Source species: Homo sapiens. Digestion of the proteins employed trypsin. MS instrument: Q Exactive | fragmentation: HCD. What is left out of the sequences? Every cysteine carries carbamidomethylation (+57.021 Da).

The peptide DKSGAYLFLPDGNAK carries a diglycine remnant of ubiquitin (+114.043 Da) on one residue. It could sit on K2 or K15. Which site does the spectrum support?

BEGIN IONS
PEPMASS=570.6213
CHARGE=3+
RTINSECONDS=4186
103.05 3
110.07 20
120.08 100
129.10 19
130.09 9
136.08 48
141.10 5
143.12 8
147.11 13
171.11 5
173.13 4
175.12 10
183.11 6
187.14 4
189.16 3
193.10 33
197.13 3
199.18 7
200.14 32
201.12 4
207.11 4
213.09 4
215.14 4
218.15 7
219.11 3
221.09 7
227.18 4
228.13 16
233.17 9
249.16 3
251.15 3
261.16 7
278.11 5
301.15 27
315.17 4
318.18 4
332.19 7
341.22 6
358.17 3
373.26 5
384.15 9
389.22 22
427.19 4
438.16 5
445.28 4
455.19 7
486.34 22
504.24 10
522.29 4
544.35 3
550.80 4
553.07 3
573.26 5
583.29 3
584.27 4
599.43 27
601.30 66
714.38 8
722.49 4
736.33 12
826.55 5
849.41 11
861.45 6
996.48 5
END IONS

For y6++ at 301.15, y4+ at 389.22 and y6+ at 601.30, K2 gives a match and placement on K15 gives none. DK[GG]SGAYLFLPDGNAK, modified at K2.

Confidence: high
Peaks accounted for:
y1+ 147.11
y2+ 218.15
y3+ 332.19
y4+ 389.22
y5+ 504.24
y6+ 601.30
y6++ 301.15
y7+ 714.38
y8+ 861.45
b2+ 358.17
b5+ 573.26
b6+ 736.33
b7+ 849.41
b8+ 996.48
y1-H2O+ 129.10
y1-NH3+ 130.09
y2-H2O+ 200.14
y2-NH3+ 201.12
y3-NH3+ 315.17
y6-H2O+ 583.29
y6-NH3+ 584.27
b3-H2O+ 427.19
internal-PD 213.09
internal-LF-CO 233.17
internal-LF 261.16
internal-PDGN 384.15
internal-PDGNA 455.19
immonium F 120.08
immonium Y 136.08